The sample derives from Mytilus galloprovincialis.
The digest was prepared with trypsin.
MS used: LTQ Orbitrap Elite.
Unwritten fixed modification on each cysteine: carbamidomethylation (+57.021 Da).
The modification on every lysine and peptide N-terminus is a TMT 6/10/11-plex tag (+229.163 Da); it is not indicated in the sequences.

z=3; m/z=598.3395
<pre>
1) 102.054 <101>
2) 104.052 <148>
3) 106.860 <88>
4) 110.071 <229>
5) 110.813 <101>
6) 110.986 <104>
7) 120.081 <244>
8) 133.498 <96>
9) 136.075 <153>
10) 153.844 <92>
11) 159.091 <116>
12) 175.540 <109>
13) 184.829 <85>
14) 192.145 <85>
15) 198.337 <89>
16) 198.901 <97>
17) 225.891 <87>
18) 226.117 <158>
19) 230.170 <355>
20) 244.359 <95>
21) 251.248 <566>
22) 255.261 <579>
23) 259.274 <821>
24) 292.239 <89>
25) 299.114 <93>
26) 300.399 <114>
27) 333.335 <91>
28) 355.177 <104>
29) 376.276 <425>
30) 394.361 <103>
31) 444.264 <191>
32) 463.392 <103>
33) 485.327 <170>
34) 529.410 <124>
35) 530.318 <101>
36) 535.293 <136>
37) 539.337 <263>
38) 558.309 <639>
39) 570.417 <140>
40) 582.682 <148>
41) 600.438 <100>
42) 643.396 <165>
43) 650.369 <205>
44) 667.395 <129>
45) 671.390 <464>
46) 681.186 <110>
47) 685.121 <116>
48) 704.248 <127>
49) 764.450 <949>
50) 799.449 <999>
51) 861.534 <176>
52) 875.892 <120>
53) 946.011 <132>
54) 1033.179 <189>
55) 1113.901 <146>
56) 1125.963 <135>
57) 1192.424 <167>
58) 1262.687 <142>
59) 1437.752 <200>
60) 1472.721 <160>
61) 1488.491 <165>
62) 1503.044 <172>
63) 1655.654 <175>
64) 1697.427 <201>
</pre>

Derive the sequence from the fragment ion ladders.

A precursor at m/z 598.3395 with charge 3+ means a neutral mass of 1791.997 Da.

y ladder as read from the C-terminus, with water plus a proton (19.018) as the base:
y1 376.276: +357.258 = K(+229.16)
y2 539.337: +163.061 = Y
y3 667.395: +128.058 = Q
y4 764.450: +97.055 = P
Mass difference, last y ion to MH+: 1028.55 = an unresolved gap

The b ladder begins at 1.007 (a proton) and is read from the N-terminus:
b2 444.264: +443.257 = tentatively D + V, after taking off the terminal +229.16, order unknown
b3 558.309: +114.045 = N
b4 671.390: +113.081 = L/I
b5 799.449: +128.059 = Q

Between the cleavages of b 799.449 and y 764.450, by the precursor mass: 230.11 = tentatively M + V, order unknown

Partial sequence: <443.257>NLQ<230.11>PQYK. L stands for leucine or isoleucine, which have the same mass.

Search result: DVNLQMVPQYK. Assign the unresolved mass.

Gap 443.257 -> [+229.1629]-DV (443.258)
Gap 230.11 -> MV (230.109)
Peptide mass: 1791.996 Da (calculated).

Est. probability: 99%
Interpreted peaks:
immonium M 104.05
immonium Y 136.08
whole tag 230.17
y1 376.28
b2 444.26
y2 539.34
b3 558.31
a4 643.40
y3-NH3 650.37
y3 667.40
b4 671.39
y4 764.45
b5 799.45